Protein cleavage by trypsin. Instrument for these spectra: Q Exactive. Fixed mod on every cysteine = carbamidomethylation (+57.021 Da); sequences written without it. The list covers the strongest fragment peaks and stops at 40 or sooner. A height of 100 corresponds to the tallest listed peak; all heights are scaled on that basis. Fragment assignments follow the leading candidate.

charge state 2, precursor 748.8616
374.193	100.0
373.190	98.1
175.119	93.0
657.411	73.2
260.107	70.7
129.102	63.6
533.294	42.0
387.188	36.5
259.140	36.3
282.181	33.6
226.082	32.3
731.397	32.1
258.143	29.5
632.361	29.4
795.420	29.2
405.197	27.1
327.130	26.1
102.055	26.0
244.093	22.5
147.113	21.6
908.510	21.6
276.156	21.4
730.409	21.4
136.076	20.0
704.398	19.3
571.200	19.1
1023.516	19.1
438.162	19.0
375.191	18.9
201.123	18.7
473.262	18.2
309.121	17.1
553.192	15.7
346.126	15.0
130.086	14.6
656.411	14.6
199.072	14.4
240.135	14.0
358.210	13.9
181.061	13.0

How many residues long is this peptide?
Peptide length = 12 residues.

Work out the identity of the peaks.
102.055 is a1; 129.102 is y1-18; 130.086 is y1-17; 136.076 is Imm-Y; 147.113 is y1; 226.082 is b2-18; 244.093 is b2; 258.143 is y2-18; 276.156 is y2; 327.130 is b3-18; 346.126 is int. TED; 387.188 is y3-18; 405.197 is y3; 533.294 is y4; 571.200 is b5-18; 632.361 is y5; 795.420 is y6; 908.510 is y7

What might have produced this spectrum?
ENTEDLYVKEEK
How sure: high, 99%

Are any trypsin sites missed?
1, after K9.

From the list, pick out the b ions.
b2.